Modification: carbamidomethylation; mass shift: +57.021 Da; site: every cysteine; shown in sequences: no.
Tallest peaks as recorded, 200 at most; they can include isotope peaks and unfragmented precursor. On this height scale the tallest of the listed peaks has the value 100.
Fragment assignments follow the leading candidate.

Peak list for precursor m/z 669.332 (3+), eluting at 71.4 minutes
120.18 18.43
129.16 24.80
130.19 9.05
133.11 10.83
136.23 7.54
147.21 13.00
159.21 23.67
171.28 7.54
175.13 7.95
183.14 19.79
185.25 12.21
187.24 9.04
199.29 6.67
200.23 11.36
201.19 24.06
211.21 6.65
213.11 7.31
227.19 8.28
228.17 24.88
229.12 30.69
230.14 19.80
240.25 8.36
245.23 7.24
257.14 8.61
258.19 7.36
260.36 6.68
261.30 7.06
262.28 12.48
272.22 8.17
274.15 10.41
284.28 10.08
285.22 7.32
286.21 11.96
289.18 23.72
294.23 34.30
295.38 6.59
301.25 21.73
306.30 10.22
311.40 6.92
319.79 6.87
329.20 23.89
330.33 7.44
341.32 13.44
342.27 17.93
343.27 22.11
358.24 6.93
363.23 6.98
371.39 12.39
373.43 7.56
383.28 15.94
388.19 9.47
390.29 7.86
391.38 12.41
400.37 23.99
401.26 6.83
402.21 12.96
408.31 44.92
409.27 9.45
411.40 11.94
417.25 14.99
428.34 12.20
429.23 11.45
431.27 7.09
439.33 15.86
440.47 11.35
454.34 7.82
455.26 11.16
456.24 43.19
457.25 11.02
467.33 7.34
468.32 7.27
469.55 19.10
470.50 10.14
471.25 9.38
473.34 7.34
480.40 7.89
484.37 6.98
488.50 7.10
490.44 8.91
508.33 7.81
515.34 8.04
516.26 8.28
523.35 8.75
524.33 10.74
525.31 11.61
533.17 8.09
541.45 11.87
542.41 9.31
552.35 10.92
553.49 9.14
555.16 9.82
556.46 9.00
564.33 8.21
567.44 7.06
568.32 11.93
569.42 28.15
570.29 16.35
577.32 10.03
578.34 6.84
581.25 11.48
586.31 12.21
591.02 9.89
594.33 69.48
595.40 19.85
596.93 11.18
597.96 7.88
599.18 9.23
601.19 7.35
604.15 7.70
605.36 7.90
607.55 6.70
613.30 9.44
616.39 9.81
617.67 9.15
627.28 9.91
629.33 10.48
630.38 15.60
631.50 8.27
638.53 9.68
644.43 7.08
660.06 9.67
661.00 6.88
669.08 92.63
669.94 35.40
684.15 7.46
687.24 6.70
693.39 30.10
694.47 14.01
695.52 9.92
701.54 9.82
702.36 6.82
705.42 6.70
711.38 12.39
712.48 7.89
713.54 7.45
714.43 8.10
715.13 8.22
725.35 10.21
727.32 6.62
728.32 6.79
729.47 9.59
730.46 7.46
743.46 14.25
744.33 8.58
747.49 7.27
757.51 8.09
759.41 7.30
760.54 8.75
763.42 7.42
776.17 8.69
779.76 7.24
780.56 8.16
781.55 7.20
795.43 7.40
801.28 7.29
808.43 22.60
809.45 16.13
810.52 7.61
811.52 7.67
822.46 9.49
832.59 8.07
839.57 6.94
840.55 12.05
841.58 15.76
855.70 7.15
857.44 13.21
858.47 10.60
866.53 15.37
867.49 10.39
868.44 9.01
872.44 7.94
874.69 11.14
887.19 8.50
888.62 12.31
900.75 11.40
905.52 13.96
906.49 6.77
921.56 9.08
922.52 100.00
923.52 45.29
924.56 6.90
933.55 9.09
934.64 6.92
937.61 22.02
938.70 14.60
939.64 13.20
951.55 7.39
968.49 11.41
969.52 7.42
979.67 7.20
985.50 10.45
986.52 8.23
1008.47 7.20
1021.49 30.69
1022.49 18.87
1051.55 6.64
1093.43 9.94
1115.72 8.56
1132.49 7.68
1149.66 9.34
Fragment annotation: 147.21: y_1 +K, 294.23: y_2 +F, 408.31: y_3 +N, 594.33: y_4 +W, 693.39: y_5 +V, 808.43: y_6 +D, 922.52: y_7 +N, 1021.49: y_8 +V, 1149.66: y_9 +Q, 229.12: b_2 +LD, 342.27: b_3 +L, 456.24: b_4 +N, 569.42: b_5 +L, 729.47: b_6 +C, 857.44: b_7 +Q, 985.50: b_8 +Q, 129.16: y_1-H2O, 577.32: y_4-NH3, 552.35: b_5-NH3, 711.38: b_6-H2O, 201.19: a_2, 120.18: imm. F, 159.21: imm. W, 409.27: y_3 iso1, 457.25: b_4 iso1, 595.40: y_4 iso1, 694.47: y_5 iso1, 923.52: y_7 iso1, 986.52: b_8 iso1, 1022.49: y_8 iso1
What it could be:
1. LDLNLCQQVNDVWNFK: 0.99
Chemical formula: C89H136N24O27S | Monoisotopic mass: 2004.9727 Da | Backbone bonds with an ion: 14 of 15 | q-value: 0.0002 | Species: Homo sapiens | Measured neutral mass: 2004.974 Da | Residues whose order the peaks leave open: L1-D2

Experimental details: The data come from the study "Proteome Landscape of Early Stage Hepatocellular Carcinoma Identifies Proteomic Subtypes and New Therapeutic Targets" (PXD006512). The material is from Homo sapiens. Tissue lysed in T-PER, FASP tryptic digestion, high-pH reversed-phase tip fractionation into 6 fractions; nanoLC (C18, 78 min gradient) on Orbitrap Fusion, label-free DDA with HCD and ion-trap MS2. Proteins were cut into peptides with trypsin. These are HCD spectra acquired on Orbitrap Fusion. The fragment scans are low resolution (about ±0.5 m/z).